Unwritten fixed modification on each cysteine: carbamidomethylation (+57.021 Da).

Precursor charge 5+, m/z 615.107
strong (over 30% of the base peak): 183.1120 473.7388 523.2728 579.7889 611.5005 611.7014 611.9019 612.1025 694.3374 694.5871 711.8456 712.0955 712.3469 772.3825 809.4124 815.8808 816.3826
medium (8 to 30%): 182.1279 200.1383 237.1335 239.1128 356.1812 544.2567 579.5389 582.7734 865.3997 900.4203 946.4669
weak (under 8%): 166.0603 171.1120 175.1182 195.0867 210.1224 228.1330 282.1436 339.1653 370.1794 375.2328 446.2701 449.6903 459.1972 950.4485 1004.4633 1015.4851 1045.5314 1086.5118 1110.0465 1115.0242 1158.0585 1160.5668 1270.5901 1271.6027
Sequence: QVAGYTHPTSGTIKFEGHDVHAEYASLR, probability 0.90
Calculated mass: 3070.4897 Da
Matched intensity: 60%
Backbone bonds with an ion: 10 of 27
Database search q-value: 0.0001
Neutral mass: 3070.499 Da
Residues whose order the peaks leave open: Q1-V2, A3-H7, P8-K14, F15-H18, A22-Y24, S26-L27
Explained peaks: prec-NH3^5 at 611.7014 | prec-NH3^5 iso1 at 611.9019 | y9++ at 523.2728 | y21+++ at 772.3825 | prec-NH3^5 iso2 at 612.1025 | y7 at 809.4124 | prec-H2O^5 at 611.5005 | y14++ iso1 at 816.3826 | y14++ at 815.8808 | y8++ at 473.7388 | a2 at 200.1383 | y14+++ at 544.2567 | y8 at 946.4669 | int TH at 239.1128 | int VH at 237.1335 | b3-NH3 at 282.1436 | y4 at 446.2701 | b2 at 228.1330 | b2-H2O at 210.1224 | b4-NH3 at 339.1653 | y3 at 375.2328 | y1 at 175.1182 | b7-H2O++ at 370.1794 | int GYTH at 459.1972 | y9 at 1045.5314 | int GH at 195.0867 | int VA at 171.1120 | y10 at 1160.5668

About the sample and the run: The sample material stems from Mycolicibacterium smegmatis. Sample details: material: cells; genotype: ApeB-FLAG; treatment: anhydrotetracycline induction; dose: 10 ng/mL anhydrotetracycline; time: stationary phase (24 h); medium: Middlebrook 7H9 with 0.2% glycerol and 0.05% Tween 80; extract: anti-FLAG immunoprecipitation eluate. The proteins had been digested by trypsin. The fragmentation method was HCD, and the measurements were made on Orbitrap Fusion Lumos.